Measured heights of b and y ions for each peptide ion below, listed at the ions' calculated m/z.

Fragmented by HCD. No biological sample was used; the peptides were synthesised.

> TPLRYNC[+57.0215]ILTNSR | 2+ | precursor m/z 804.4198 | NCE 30
mass = 175.1190; ab = 87; annotation = y1
mass = 199.1077; ab = 17; annotation = b2
mass = 262.1510; ab = 16; annotation = y2
mass = 376.1939; ab = 19; annotation = y3
mass = 453.2185; ab = 24; annotation = b7++
mass = 468.2929; ab = 37; annotation = b4
mass = 477.2416; ab = 30; annotation = y4
mass = 590.3256; ab = 43; annotation = y5
mass = 648.8275; ab = 17; annotation = y10++
mass = 705.3695; ab = 22; annotation = y11++
mass = 745.3992; ab = 56; annotation = b6
mass = 753.8959; ab = 48; annotation = y12++
mass = 863.4404; ab = 32; annotation = y7
mass = 905.4298; ab = 21; annotation = b7
mass = 977.4833; ab = 54; annotation = y8
mass = 1018.5139; ab = 26; annotation = b8
mass = 1131.5979; ab = 55; annotation = b9
mass = 1140.5466; ab = 100; annotation = y9
mass = 1232.6456; ab = 22; annotation = b10
mass = 1346.6885; ab = 17; annotation = b11

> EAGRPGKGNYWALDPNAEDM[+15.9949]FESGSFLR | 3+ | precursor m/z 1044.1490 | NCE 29
mass = 175.1190; ab = 9; annotation = y1
mass = 201.0870; ab = 2; annotation = b2
mass = 288.2030; ab = 3; annotation = y2
mass = 414.2096; ab = 26; annotation = b4
mass = 435.2714; ab = 4; annotation = y3
mass = 515.7569; ab = 2; annotation = b10++
mass = 522.3035; ab = 3; annotation = y4
mass = 545.2553; ab = 1; annotation = y9++
mass = 568.2838; ab = 3; annotation = b6
mass = 579.3250; ab = 10; annotation = y5
mass = 608.7965; ab = 8; annotation = b11++
mass = 644.3151; ab = 28; annotation = b12++
mass = 666.3569; ab = 28; annotation = y6
mass = 696.3787; ab = 6; annotation = b7
mass = 700.8571; ab = 21; annotation = b13++
mass = 702.8087; ab = 2; annotation = y12++
mass = 753.4002; ab = 2; annotation = b8
mass = 758.3706; ab = 100; annotation = b14++
mass = 795.3995; ab = 22; annotation = y7
mass = 806.8970; ab = 3; annotation = b15++
mass = 808.3565; ab = 55; annotation = y14++
mass = 863.9185; ab = 8; annotation = b16++
mass = 865.8699; ab = 5; annotation = y15++
mass = 867.4431; ab = 5; annotation = b9
mass = 899.4370; ab = 9; annotation = b17++
mass = 942.4680; ab = 21; annotation = y8
mass = 963.9583; ab = 5; annotation = b18++
mass = 1021.4717; ab = 5; annotation = b19++
mass = 1030.5065; ab = 11; annotation = b10
mass = 1089.5034; ab = 15; annotation = y9
mass = 1204.5303; ab = 19; annotation = y10
mass = 1216.5858; ab = 8; annotation = b11
mass = 1287.6229; ab = 9; annotation = b12
mass = 1333.5729; ab = 15; annotation = y11
mass = 1400.7069; ab = 12; annotation = b13
mass = 1404.6100; ab = 12; annotation = y12
mass = 1515.7339; ab = 48; annotation = b14
mass = 1518.6530; ab = 6; annotation = y13
mass = 1615.7057; ab = 32; annotation = y14
mass = 1730.7327; ab = 8; annotation = y15
mass = 1843.8167; ab = 2; annotation = y16

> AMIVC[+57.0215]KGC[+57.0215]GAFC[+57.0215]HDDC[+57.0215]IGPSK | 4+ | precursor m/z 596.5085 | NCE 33
mass = 147.1128; ab = 25; annotation = y1
mass = 203.0849; ab = 82; annotation = b2
mass = 234.1448; ab = 10; annotation = y2
mass = 316.1689; ab = 14; annotation = b3
mass = 331.1976; ab = 35; annotation = y3
mass = 388.2191; ab = 61; annotation = y4
mass = 501.3031; ab = 11; annotation = y5
mass = 514.7269; ab = 23; annotation = y9++
mass = 594.7422; ab = 11; annotation = y10++
mass = 603.5886; ab = 22; annotation = y16+++
mass = 656.9322; ab = 100; annotation = y17+++
mass = 661.3338; ab = 20; annotation = y6
mass = 668.2764; ab = 11; annotation = y11++
mass = 689.9550; ab = 89; annotation = y18+++
mass = 703.7950; ab = 7; annotation = y12++
mass = 727.6497; ab = 49; annotation = y19+++
mass = 732.3057; ab = 17; annotation = y13++
mass = 771.3298; ab = 7; annotation = y20+++
mass = 776.3607; ab = 16; annotation = y7
mass = 812.3210; ab = 8; annotation = y14++
mass = 840.8318; ab = 81; annotation = y15++
mass = 891.3876; ab = 20; annotation = y8
mass = 904.8793; ab = 41; annotation = y16++
mass = 984.8946; ab = 30; annotation = y17++
mass = 1028.4465; ab = 17; annotation = y9
mass = 1034.4288; ab = 7; annotation = y18++
mass = 1188.4772; ab = 9; annotation = y10
mass = 1335.5457; ab = 5; annotation = y11